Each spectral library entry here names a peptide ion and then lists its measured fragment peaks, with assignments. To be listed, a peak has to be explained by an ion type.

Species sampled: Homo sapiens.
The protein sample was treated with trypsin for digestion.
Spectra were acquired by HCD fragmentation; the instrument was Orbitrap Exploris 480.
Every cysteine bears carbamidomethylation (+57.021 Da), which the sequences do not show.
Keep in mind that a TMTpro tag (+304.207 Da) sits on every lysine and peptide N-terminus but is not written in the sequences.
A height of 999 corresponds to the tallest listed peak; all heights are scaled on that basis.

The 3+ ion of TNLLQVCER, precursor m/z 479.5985
112.087/28 (imm(R-NH3))
158.092/49 (y1-NH3)
175.119/259 (y1)
200.139/62 (int(NL-CO))
228.134/29 (int(NL))
242.150/25 (int(LQ))
262.085/24 (int(CE-CO))
287.134/47 (y2-NH3)
290.080/61 (int(CE))
304.161/39 (y2)
305.214/146 (whole tag)
337.158/50 (y5-H2O++)
406.261/125 (b1)
447.165/104 (y3-NH3)
464.191/213 (y3)
492.310/87 (a2)
502.293/63 (b2-H2O)
520.304/999 (b2)
563.259/326 (y4)
605.393/282 (a3)
633.388/660 (b3)
673.307/115 (y5-H2O)
674.291/219 (y5-NH3)
691.318/684 (y5)
746.471/82 (b4)
804.400/162 (y6)
Assignment confidence: 0.99

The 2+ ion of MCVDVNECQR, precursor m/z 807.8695
112.087/45 (imm(R-NH3))
158.092/86 (y1-NH3)
175.119/353 (y1)
244.092/35 (int(NE))
286.150/69 (y2-NH3)
305.214/174 (whole tag)
375.132/49 (int(CVD))
408.259/90 (a1)
436.254/188 (b1)
446.182/76 (y3-NH3)
463.207/190 (y3)
568.287/38 (a2)
592.250/57 (y4)
596.285/145 (b2)
689.266/89 (y5-NH3)
695.354/102 (b3)
706.293/72 (y5)
799.359/47 (parent-NH3++)
805.360/999 (y6)
810.379/492 (b4)
903.361/52 (y7-NH3)
909.447/149 (b5)
920.385/150 (y7)
1019.459/86 (y8)
1023.491/87 (b6)
1152.531/70 (b7)
1179.486/230 (y9)
Assignment confidence: 0.99

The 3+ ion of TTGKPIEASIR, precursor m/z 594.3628
112.087/120 (imm(R-NH3))
158.092/172 (y1-NH3)
175.118/999 (y1)
305.214/623 (whole tag)
406.261/187 (b1)
446.271/570 (y4)
498.819/528 (b4++)
603.888/176 (b6++)
668.410/306 (b7++)
688.413/216 (y10++)
703.925/231 (b8++)
738.437/200 (b9-H2O++)
747.443/131 (b9++)
785.450/672 (y7)
Assignment confidence: 0.99

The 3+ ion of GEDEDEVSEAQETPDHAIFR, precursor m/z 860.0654
110.071/109 (imm(H))
120.080/74 (imm(F))
175.118/260 (y1)
189.086/70 (int(SE-CO))
199.071/83 (int(SE-H2O))
200.102/78 (int(AQ))
217.081/222 (int(SE))
245.076/299 (int(ED))
258.108/75 (int(QE))
305.214/85 (whole tag)
322.186/192 (y2)
329.145/76 (int(EAQ))
362.235/102 (b1)
428.226/104 (y7++)
435.269/69 (y3)
478.750/74 (y8++)
491.277/338 (b2)
506.307/185 (y4)
598.791/65 (y10-NH3++)
606.303/299 (b3)
643.365/701 (y5)
735.346/440 (b4)
758.391/70 (y6)
850.372/573 (b5)
855.445/740 (y7)
951.420/91 (a6)
956.492/315 (y8)
961.404/63 (b6-H2O)
979.415/999 (b6)
1050.490/77 (a7)
1078.484/304 (b7)
1085.536/267 (y9)
1086.537/325 (y9 iso1)
1147.505/127 (b8-H2O)
1165.515/99 (b8)
1196.568/96 (y10-NH3)
1197.573/100 (y10-NH3 iso1)
1213.595/156 (y10)
1214.597/200 (y10 iso1)
1284.627/156 (y11)
1285.634/219 (y11 iso1)
1294.556/101 (b9)
1295.561/116 (b9 iso1)
1365.598/74 (b10)
1366.598/80 (b10 iso1)
1500.702/99 (y13)
1501.707/143 (y13 iso1)
Assignment confidence: 0.99